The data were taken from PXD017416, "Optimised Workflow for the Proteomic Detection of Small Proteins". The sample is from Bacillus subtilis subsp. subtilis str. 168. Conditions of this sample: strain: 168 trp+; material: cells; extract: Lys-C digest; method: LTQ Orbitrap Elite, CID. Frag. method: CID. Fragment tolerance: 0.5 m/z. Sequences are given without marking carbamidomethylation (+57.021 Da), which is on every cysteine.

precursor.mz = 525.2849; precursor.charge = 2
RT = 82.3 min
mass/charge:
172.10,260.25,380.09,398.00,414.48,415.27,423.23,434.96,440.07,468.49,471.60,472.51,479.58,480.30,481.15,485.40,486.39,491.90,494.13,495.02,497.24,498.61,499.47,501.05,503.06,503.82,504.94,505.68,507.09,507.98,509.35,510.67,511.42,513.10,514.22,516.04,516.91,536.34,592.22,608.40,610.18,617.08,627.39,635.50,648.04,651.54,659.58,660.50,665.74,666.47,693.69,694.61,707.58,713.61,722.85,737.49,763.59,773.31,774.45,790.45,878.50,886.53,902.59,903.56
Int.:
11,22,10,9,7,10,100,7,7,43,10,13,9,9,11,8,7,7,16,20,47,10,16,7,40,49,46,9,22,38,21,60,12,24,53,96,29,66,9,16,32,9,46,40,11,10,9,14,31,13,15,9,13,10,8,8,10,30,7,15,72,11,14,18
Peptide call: [Carbamyl]-QDQVLYLK
ID confidence: fairly high
Chemical formula: C47H76N12O15
Precursor mass error: -0.1 ppm
Bonds covered: 7 of 7
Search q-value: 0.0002
Order not shown by the fragments: none
Fragment matches: y2 at 260.25; y3 at 423.23; y4 at 536.34; y5 at 635.50; y6 at 763.59; y7 at 878.50; y7++ at 440.07; b1 at 172.10; b3 at 415.27; b4 at 514.22; b5 at 627.39; b6 at 790.45; b7 at 903.56; b4-NH3 at 497.24; b7-NH3 at 886.53; p-H2O++ at 516.04